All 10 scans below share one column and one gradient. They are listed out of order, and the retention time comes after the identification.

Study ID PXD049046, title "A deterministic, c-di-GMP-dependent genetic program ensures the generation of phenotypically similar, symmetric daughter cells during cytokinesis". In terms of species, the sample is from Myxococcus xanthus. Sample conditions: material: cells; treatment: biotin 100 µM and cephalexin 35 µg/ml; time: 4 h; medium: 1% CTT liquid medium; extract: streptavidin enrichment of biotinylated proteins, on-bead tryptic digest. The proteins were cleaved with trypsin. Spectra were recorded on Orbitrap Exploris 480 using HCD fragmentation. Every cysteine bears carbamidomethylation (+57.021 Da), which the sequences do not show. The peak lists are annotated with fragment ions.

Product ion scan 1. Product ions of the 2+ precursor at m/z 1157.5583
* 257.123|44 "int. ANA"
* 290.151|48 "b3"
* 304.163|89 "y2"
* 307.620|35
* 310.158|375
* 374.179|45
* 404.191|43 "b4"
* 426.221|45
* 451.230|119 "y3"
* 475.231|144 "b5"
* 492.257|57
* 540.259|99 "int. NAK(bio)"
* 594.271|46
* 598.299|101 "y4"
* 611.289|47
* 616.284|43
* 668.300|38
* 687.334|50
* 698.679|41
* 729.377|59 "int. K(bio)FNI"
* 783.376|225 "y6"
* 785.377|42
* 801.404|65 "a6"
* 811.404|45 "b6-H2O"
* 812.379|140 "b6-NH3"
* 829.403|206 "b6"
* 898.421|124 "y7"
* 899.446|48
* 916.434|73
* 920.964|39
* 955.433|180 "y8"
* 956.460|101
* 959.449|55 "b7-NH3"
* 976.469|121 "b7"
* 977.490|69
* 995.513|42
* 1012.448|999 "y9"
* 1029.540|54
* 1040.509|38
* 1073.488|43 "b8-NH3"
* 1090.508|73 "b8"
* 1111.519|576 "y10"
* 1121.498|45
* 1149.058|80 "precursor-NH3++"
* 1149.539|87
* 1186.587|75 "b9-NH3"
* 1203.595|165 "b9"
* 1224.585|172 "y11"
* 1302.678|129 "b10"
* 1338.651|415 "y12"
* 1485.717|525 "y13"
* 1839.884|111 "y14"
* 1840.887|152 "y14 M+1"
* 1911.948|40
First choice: AFANAK(bio)FNIVGGDGQFFER
Posterior probability: 0.90
Competing matches: none
RT: 34.9 min

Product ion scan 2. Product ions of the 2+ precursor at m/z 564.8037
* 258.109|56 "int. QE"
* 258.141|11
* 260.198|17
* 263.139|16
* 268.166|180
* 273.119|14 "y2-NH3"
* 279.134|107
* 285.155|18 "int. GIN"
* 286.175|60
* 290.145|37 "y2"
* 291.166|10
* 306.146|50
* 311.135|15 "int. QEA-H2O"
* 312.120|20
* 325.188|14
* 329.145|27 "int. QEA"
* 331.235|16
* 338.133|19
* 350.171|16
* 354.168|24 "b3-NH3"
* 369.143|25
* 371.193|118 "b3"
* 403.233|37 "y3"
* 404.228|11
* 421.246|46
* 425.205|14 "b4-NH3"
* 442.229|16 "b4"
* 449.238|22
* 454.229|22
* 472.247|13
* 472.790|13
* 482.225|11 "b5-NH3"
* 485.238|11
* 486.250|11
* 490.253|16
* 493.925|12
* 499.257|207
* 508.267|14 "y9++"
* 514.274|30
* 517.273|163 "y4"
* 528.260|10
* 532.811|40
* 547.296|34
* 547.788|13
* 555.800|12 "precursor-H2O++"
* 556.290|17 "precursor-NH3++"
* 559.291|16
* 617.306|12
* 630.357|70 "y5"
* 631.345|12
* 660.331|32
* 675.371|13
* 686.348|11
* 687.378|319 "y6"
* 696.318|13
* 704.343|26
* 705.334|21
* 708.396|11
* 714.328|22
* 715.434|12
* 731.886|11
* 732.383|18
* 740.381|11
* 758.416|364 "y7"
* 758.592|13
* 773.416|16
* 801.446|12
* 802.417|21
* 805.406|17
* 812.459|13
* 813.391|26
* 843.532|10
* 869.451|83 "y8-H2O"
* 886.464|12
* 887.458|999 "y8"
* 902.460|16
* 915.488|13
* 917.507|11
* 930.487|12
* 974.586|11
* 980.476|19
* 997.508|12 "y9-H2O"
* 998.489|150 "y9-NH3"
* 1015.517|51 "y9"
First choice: LQEAGINLDR
Posterior probability: 0.99
Competing matches: none
RT: 16.8 min

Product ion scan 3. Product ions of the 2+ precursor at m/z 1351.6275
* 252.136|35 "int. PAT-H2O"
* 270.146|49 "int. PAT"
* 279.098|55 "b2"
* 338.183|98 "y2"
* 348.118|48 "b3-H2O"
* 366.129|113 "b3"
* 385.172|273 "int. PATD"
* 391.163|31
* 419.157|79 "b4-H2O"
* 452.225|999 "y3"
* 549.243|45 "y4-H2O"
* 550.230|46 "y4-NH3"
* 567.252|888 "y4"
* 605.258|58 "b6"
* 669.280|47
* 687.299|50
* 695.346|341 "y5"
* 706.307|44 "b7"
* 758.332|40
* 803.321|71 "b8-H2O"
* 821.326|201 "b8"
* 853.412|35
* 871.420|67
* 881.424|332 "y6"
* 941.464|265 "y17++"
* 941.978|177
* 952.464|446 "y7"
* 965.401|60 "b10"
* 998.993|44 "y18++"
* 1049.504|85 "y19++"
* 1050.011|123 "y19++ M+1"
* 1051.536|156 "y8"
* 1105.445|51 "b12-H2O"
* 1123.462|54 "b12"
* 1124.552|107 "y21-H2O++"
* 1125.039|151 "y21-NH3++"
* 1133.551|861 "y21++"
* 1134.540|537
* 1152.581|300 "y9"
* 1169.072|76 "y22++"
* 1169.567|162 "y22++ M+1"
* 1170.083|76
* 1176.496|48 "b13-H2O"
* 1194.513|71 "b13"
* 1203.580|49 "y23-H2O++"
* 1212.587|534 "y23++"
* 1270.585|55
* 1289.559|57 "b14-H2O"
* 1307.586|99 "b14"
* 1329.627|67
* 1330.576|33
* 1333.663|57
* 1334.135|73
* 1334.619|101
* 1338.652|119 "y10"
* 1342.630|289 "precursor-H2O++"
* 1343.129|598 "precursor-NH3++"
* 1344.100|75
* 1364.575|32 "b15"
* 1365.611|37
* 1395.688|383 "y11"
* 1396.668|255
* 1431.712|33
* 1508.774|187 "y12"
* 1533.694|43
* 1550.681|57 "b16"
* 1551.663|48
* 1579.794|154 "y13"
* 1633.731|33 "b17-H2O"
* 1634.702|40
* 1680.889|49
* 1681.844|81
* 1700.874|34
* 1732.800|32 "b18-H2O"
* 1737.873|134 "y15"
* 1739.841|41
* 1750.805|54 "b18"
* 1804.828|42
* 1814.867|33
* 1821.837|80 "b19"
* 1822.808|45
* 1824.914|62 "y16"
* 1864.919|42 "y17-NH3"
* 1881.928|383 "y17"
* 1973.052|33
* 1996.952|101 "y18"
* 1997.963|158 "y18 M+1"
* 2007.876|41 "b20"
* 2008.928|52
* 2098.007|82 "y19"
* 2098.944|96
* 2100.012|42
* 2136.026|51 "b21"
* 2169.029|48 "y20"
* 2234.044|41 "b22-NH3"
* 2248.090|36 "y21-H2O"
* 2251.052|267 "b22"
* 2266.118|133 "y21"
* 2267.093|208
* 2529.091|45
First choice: YDSAPATDGSGTALGWTVAWKN(deam)NYR
Posterior probability: 0.98
Competing matches: none
RT: 27.7 min

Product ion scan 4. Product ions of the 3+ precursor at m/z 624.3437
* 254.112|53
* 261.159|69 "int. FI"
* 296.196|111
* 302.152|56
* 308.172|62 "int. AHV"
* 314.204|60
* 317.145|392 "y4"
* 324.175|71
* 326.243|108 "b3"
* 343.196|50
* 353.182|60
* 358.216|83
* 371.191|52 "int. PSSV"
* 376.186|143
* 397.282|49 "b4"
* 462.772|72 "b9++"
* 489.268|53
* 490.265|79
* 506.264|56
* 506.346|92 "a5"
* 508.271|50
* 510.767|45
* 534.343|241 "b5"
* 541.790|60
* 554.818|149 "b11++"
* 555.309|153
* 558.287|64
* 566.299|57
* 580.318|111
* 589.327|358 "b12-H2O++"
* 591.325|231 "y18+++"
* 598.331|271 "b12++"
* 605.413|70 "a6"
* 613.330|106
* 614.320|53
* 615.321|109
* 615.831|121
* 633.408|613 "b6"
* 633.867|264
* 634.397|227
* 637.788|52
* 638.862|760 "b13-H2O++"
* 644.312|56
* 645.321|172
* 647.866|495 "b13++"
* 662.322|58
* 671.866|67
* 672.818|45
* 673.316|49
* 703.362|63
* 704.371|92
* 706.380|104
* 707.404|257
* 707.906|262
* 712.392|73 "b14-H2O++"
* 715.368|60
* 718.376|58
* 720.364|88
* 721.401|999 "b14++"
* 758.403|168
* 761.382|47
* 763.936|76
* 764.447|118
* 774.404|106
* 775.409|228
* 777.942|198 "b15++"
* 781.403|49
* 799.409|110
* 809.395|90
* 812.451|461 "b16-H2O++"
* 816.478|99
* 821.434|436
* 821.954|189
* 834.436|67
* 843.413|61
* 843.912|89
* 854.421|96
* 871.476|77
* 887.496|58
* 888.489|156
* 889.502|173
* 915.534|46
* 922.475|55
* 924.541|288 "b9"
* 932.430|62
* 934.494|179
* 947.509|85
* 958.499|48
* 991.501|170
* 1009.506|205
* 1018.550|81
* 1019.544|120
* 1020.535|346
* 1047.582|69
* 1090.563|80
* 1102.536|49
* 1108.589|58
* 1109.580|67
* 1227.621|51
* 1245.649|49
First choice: VLLAHVPGHPSSVFISPGG
Posterior probability: 0.99
Competing matches: none
RT: 28.3 min

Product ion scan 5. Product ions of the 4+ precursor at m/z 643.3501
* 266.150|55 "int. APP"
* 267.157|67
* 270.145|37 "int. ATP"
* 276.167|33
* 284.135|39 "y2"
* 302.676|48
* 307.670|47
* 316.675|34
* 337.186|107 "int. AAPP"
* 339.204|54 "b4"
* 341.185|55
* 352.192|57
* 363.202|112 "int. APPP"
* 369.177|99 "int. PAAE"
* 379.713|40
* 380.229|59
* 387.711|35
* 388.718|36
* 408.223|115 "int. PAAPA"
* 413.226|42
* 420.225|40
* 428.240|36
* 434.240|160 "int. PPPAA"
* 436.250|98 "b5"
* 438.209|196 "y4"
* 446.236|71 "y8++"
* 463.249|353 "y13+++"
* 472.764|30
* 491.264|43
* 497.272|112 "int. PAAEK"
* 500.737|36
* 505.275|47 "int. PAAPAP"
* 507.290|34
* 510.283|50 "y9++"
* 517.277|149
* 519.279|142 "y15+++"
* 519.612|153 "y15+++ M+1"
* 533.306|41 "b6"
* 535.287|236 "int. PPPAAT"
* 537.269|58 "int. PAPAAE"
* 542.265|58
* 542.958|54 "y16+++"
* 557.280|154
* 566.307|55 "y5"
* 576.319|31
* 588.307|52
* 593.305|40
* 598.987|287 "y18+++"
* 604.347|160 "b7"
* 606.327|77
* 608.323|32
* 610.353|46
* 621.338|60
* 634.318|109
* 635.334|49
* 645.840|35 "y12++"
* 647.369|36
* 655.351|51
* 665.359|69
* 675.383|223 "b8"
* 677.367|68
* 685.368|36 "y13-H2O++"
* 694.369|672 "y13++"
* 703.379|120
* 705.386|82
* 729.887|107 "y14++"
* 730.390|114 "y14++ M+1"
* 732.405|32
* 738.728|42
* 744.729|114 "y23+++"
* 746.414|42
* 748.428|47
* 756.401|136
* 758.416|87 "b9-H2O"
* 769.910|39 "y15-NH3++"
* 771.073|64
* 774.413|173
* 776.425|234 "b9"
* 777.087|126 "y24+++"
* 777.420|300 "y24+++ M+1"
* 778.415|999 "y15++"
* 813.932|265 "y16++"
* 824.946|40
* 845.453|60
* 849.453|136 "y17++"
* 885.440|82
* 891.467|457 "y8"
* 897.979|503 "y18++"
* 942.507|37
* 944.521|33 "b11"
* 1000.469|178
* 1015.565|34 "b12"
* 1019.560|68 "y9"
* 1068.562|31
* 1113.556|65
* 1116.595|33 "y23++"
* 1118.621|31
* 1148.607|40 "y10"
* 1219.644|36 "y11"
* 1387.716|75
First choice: VAAPPPAATPAAPAPAAEKPVEKPGHQ
Posterior probability: 0.99
Competing matches: none
RT: 14.6 min

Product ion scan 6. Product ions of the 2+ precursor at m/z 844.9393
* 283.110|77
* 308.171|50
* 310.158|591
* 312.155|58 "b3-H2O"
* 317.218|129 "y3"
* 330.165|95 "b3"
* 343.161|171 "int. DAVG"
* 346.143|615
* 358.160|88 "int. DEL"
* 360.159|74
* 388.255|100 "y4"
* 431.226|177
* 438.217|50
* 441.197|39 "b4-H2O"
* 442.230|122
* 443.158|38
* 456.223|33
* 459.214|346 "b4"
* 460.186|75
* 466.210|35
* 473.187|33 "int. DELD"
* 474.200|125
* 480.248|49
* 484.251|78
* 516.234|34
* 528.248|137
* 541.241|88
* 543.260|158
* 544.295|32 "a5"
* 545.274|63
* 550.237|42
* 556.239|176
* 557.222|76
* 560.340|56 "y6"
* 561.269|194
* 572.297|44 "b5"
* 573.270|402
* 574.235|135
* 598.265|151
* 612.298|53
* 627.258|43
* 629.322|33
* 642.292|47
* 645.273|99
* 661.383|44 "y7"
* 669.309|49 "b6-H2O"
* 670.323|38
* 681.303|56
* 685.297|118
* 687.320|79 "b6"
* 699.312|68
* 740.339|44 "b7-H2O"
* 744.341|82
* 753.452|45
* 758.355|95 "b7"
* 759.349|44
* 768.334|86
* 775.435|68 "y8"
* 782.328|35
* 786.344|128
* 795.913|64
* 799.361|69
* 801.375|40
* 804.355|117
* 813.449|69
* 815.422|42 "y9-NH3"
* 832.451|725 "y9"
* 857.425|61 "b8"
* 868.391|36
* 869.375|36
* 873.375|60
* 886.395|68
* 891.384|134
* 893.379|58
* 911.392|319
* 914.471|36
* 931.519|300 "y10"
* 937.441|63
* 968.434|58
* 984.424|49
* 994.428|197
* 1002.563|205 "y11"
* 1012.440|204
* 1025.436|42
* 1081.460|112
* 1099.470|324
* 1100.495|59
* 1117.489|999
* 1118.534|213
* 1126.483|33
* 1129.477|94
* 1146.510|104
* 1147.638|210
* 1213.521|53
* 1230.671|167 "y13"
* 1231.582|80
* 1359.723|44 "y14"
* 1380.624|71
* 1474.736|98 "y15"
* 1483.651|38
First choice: ITDELDAVGNTTAAIGK
Posterior probability: 0.99
Competing matches: none
RT: 22.0 min

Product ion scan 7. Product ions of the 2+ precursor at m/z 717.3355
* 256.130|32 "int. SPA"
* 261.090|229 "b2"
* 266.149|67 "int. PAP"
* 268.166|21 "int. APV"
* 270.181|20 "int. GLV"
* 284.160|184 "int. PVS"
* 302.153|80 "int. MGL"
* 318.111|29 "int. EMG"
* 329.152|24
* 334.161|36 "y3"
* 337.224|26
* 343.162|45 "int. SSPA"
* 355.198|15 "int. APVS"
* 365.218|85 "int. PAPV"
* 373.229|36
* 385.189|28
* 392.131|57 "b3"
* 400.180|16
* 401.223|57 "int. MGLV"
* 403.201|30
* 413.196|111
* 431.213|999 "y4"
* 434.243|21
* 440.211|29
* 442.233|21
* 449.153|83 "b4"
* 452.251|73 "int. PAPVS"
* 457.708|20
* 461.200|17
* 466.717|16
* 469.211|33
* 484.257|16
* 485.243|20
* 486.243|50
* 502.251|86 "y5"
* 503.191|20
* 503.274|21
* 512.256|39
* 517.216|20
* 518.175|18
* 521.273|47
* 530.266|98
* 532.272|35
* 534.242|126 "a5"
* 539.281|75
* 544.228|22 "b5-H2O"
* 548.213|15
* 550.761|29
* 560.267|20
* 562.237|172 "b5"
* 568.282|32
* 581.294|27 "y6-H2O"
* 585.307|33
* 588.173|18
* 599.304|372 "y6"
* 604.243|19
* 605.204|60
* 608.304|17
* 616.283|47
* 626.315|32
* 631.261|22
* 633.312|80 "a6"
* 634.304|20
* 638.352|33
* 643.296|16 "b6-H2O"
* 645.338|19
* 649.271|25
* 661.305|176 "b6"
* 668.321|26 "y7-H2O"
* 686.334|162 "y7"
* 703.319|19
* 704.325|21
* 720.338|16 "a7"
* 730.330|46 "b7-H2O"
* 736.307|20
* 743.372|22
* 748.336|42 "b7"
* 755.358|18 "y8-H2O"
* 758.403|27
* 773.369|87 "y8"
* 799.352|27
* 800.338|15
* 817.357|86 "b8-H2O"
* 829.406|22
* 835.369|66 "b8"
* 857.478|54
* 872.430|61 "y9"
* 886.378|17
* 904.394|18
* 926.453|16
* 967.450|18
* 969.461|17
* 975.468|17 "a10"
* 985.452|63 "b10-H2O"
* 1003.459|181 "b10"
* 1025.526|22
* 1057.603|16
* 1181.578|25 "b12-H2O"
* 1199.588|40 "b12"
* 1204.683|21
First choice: MEMGLVSSPAPVSE
Posterior probability: 0.99
Competing matches: none
RT: 24.6 min

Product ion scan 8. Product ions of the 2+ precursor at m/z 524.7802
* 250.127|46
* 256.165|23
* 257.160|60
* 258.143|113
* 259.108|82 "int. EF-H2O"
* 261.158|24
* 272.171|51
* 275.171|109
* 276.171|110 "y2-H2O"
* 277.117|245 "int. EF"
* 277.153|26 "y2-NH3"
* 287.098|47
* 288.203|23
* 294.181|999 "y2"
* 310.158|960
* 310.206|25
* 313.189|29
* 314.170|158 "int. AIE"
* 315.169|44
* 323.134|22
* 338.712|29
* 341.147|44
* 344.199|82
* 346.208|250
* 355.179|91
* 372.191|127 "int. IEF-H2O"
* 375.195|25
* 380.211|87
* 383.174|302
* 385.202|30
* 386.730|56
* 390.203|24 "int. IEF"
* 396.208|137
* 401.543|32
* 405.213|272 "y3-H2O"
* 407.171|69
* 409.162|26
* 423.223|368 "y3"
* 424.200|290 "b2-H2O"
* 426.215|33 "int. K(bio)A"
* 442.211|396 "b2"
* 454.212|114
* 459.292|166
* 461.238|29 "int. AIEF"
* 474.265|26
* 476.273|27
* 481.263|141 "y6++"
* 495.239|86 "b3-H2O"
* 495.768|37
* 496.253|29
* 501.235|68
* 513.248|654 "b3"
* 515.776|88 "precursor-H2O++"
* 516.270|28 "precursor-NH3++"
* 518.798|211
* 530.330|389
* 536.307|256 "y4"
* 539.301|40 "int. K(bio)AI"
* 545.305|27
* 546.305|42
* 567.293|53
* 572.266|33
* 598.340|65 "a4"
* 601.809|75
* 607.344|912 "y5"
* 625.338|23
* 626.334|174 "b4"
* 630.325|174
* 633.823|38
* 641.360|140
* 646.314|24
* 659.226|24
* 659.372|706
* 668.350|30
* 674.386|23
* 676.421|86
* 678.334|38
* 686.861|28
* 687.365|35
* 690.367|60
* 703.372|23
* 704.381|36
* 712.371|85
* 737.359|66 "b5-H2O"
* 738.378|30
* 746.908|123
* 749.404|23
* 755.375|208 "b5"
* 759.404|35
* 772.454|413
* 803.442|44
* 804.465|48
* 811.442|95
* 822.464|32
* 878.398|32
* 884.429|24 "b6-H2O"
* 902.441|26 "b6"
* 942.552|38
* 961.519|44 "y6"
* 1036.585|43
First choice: SK(bio)AIEFK
Posterior probability: 0.90
Competing matches: none
RT: 21.5 min

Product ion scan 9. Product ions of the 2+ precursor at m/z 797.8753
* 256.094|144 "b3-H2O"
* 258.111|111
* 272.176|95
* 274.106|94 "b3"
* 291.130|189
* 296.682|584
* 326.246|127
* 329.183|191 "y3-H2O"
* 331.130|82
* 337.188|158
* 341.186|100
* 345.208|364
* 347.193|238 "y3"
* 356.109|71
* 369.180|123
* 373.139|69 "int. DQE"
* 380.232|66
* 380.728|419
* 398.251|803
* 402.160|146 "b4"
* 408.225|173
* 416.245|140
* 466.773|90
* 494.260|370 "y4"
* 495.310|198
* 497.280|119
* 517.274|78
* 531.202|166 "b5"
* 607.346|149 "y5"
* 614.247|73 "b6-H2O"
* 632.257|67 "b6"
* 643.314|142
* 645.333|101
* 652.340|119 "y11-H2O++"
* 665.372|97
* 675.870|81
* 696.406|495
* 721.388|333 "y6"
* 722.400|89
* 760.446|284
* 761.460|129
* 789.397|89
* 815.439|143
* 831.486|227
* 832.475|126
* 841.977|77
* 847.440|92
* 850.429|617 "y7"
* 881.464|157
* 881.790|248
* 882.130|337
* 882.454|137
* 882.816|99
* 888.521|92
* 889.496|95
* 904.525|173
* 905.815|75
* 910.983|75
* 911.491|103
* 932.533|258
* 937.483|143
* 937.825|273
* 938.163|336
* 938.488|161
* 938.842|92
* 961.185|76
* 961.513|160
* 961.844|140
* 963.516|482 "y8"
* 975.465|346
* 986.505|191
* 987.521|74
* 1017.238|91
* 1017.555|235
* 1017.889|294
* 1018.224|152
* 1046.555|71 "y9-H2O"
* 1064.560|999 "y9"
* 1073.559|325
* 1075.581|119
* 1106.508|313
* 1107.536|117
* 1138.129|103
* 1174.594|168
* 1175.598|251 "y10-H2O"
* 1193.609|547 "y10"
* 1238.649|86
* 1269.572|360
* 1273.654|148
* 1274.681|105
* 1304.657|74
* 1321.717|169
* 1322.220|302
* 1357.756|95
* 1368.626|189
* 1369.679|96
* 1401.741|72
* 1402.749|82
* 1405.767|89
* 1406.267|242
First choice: ASDQETLENLFEAK
Posterior probability: 0.90
Competing matches: none
RT: 28.7 min

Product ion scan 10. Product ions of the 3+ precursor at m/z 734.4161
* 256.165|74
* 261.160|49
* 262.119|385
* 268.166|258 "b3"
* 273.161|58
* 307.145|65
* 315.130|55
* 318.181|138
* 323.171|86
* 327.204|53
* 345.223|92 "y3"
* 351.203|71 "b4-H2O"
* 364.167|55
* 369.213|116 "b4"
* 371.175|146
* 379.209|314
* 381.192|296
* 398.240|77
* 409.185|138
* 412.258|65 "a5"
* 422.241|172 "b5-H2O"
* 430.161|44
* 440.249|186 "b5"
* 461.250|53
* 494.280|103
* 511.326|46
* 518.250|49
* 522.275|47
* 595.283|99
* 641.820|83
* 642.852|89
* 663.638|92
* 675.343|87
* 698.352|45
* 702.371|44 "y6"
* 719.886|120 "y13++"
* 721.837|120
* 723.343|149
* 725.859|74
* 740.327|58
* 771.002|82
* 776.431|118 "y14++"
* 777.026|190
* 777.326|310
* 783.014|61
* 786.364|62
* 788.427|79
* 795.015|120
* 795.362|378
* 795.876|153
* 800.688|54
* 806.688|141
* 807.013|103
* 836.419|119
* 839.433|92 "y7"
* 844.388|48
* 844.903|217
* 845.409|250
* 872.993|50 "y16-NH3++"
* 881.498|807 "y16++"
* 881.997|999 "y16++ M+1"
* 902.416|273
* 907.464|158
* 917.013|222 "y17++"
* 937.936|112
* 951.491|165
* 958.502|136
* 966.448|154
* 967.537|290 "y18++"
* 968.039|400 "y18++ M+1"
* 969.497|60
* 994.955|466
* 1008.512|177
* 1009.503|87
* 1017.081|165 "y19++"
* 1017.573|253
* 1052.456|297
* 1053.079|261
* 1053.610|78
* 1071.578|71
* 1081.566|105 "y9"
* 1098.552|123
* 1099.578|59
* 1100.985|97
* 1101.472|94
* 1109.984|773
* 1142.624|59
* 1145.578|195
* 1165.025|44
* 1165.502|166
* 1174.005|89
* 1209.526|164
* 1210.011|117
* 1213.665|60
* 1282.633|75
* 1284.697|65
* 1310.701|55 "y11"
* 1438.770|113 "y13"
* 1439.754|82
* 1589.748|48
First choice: PAVTAPIIGATKLEHLEDAVR
Posterior probability: 0.99
Competing matches: none
RT: 30.9 min